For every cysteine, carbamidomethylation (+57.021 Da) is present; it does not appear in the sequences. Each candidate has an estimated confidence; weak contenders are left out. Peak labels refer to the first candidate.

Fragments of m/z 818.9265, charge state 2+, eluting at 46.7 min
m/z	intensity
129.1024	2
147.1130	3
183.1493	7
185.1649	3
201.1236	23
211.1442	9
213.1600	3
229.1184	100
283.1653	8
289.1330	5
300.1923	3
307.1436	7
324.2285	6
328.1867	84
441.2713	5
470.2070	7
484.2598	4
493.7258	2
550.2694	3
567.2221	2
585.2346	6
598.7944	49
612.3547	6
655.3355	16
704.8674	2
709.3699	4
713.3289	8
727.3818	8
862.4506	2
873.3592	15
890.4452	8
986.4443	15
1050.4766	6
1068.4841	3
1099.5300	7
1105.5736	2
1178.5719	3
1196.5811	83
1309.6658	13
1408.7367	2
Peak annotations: y1-H2O = 129.1024; y1 = 147.1130; internal LP-CO = 183.1493; internal LV-CO = 185.1649; a2 = 201.1236; internal LP = 211.1442; internal LV = 213.1600; b2 = 229.1184; y2-H2O = 289.1330; a3 = 300.1923; y2 = 307.1436; internal LPL = 324.2285; b3 = 328.1867; b4 = 441.2713; y3 = 470.2070; internal PLLC = 484.2598; y7²⁺ = 493.7258; y8²⁺ = 550.2694; y4-H2O = 567.2221; y4 = 585.2346; y9²⁺ = 598.7944; internal PLLCK = 612.3547; y10²⁺ = 655.3355; y11²⁺ = 704.8674; y5 = 713.3289; internal PLLCKD = 727.3818; y6 = 873.3592; y7 = 986.4443; y8 = 1099.5300; y9-H2O = 1178.5719; y9 = 1196.5811; y10 = 1309.6658; y11 = 1408.7367
Assignment: DLVLPLLCKDYCK, probability 99%
Molecular formula: C73H121N17O21S2
Explained intensity: 94%

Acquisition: Fragmentation | HCD. No biological sample was used; the peptides were synthesised.